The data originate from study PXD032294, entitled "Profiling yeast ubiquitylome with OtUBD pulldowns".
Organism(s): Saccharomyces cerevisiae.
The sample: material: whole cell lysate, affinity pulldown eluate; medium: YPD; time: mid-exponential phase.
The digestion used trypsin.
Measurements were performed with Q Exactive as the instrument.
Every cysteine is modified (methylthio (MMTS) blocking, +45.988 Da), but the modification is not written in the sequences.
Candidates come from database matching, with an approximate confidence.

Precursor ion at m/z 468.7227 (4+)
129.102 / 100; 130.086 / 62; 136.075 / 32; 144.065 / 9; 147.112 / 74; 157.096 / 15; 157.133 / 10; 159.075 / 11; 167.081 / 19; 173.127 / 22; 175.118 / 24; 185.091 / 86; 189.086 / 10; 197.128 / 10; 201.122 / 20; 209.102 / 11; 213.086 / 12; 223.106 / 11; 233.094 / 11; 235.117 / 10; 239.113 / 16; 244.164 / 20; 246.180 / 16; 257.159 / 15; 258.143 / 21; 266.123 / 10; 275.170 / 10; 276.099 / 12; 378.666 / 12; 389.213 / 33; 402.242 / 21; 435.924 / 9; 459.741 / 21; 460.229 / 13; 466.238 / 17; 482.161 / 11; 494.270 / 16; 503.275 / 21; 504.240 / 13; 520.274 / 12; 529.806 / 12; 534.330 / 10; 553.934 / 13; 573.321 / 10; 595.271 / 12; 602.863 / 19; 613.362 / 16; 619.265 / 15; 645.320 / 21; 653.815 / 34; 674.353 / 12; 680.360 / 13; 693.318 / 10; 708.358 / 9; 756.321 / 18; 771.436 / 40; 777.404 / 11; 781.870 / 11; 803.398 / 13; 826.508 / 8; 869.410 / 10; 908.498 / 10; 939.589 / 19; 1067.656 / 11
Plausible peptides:
  DPPSYKDTVLHDN(deam)NQK [85%]
  DPPSYKDTVLHDNN(deam)QK [10%]
Modifications: deamidation on N13; Chemical formula: C80H122N22O30; Monoisotopic mass: 1870.8697 Da; Share of listed intensity explained: 44%; Backbone bonds with an ion: 9 of 15; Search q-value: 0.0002; Protein's organism: Saccharomyces cerevisiae; Order taken from the database: D1-P2, S4-V9
Fragment ions, assuming the first: y_1-H2O (129.102), y_1-NH3 (130.086), Y immonium (136.075), y_1 (147.112), a_2 (185.091), b_2 (213.086), y_2-H2O (257.159), y_2-NH3 (258.143), y_2 (275.170), y_6²⁺ (378.666), y_3 (389.213), int(HDN(deam)N) (482.161), y_4 (504.240), y_14³⁺ (553.934), y_5 (619.265), y_6 (756.321), y_13²⁺ (781.870), y_7 (869.410)